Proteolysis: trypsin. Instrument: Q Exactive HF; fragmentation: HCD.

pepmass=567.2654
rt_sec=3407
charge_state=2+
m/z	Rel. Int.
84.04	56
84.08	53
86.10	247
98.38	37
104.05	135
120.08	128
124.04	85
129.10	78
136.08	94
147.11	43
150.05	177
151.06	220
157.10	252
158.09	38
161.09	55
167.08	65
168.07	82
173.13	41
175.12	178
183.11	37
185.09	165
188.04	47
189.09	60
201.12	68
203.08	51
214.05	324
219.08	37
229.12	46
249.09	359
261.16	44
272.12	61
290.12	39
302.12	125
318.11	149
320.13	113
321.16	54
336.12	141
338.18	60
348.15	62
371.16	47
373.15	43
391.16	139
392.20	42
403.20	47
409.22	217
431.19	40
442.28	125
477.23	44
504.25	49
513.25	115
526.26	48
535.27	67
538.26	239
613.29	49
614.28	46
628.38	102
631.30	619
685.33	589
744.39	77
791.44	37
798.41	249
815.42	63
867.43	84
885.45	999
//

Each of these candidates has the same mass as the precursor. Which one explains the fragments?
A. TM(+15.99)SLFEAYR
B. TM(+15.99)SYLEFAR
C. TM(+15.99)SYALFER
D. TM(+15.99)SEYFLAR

Choice A (TM(+15.99)SLFEAYR).

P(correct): 99%
Explained peaks: imm(E-H2O) 84.04, imm(L/I) 86.10, imm(M) 104.05, imm(F) 120.08, imm(Y) 136.08, y1-NH3 158.09, int SL-CO 173.13, y1 175.12, int SL-H2O 183.11, b2-CH4SO 185.09, int SL 201.12, b2 249.09, b3-CH4SO 272.12, b3-H2O 318.11, y2-NH3 321.16, b3 336.12, y2 338.18, int FEA 348.15, y3-NH3 392.20, y3 409.22, b4-H2O 431.19, int SLFE 477.23, precursor-CH4SO²⁺ 535.27, y4 538.26, y5 685.33, y6 798.41, y7-H2O 867.43, y7 885.45